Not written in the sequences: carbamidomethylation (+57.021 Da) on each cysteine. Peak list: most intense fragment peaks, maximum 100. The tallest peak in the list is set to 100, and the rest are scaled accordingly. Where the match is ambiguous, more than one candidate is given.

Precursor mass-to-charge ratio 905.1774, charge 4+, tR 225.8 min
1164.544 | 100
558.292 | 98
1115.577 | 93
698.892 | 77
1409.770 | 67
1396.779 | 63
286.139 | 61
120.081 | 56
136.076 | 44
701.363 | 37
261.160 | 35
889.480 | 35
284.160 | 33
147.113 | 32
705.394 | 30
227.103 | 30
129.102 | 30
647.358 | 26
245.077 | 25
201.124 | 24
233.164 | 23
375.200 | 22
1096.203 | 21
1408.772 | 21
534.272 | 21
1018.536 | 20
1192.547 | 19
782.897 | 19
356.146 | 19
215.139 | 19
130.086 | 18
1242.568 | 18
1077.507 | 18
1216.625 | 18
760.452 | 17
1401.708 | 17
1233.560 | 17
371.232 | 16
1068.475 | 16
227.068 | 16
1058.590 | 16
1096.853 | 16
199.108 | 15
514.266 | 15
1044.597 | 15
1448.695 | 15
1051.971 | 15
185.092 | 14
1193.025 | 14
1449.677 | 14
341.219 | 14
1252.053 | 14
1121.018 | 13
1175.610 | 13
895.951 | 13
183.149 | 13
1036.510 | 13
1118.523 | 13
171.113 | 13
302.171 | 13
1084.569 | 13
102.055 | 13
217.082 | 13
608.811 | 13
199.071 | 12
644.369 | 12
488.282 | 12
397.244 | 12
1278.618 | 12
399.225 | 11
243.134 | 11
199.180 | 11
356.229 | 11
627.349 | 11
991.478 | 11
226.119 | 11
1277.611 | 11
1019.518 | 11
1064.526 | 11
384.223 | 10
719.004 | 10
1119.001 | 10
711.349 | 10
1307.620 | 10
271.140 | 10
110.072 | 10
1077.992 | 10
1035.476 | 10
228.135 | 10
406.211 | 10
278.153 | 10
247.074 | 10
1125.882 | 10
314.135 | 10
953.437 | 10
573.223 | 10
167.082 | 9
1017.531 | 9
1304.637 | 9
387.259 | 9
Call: EDSPSESTGN(+0.98)GPPHLAHPNLDTFTPEELLQQMK, 0.55; EDSPSESTGNGPPHLAHPNLDTFTPEELLQQMK as its M+1 isotope, 0.25; EDSPSESTGNGPPHLAHPN(+0.98)LDTFTPEELLQQMK, 0.10
Observed mass: 3616.680 Da
Annotated peaks (best match): 102.055 [a1], 110.072 [imm. H], 120.081 [imm. F], 129.102 [y1-H2O], 130.086 [y1-NH3], 147.113 [y1], 217.082 [a2], 227.068 [b2-H2O], 245.077 [b2], 278.153 [y2], 314.135 [int PSE], 356.146 [int PEE], 406.211 [y3], 534.272 [y4], 558.292 [y9^2], 608.811 [y10^2], 647.358 [y5], 889.480 [y7], 1018.536 [y8], 1068.475 [b21-H2O^2], 1096.203 [y30^3], 1115.577 [y9], 1119.001 [b22-H2O^2], 1193.025 [b23-NH3^2], 1216.625 [y10], 1252.053 [b24^2]

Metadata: Organism(s): Homo sapiens. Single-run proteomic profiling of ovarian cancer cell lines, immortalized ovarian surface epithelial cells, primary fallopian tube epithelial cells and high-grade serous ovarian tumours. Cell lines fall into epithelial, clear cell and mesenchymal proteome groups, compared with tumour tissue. Sample details: material: cell line; strain: A2780CP70. Enzymatic digestion was performed using trypsin. The experiment used HCD for fragmentation.